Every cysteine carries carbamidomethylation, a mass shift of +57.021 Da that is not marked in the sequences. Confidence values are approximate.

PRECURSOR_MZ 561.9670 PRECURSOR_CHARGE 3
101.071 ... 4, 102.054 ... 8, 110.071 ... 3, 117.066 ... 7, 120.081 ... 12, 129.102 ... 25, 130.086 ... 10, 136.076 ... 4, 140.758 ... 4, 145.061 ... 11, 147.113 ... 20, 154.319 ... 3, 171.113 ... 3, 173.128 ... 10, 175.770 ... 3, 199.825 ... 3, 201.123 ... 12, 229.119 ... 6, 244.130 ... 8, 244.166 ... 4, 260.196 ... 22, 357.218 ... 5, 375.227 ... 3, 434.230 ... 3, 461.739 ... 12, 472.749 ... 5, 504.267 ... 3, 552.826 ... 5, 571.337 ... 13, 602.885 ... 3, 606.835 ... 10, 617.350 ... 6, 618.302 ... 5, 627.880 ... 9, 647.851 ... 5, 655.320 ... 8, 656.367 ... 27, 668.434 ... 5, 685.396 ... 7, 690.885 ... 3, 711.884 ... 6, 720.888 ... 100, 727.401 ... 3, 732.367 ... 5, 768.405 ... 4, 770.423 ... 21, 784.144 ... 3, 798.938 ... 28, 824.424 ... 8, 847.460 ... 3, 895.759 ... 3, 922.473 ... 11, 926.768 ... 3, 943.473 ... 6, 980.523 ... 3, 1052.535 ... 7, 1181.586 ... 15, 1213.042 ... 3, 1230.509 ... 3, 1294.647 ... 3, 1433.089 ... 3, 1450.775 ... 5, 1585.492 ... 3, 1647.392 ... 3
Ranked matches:
1. SGVEVRLPNDLEDLK: 0.99
Elemental formula: C72H122N20O26
Theoretical neutral mass: 1682.8839 Da
Matched intensity: 61%
Protein: Laminin subunit alpha-3 (LAMA3, Q16787)
Observed mass: 1682.879 Da
Peak assignments:
* 720.888 = y12(2+)
* 798.938 = y14(2+)
* 656.367 = y11(2+)
* 129.102 = y1-H2O
* 260.196 = y2
* 770.423 = y13(2+)
* 147.113 = y1
* 201.123 = int VE-CO
* 145.061 = b2
* 606.835 = y10(2+)
* 130.086 = y1-NH3
* 102.054 = imm(E)
* 244.130 = b3
* 117.066 = a2
* 711.884 = y12-H2O(2+)
* 943.473 = y8
* 229.119 = int VE
* 617.350 = y5
* 647.851 = y11-NH3(2+)
* 357.218 = y3-H2O
* 504.267 = y4
* 375.227 = y3

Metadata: The sample material stems from Homo sapiens. Proteolytic enzyme: trypsin. Which fragmentation method? HCD.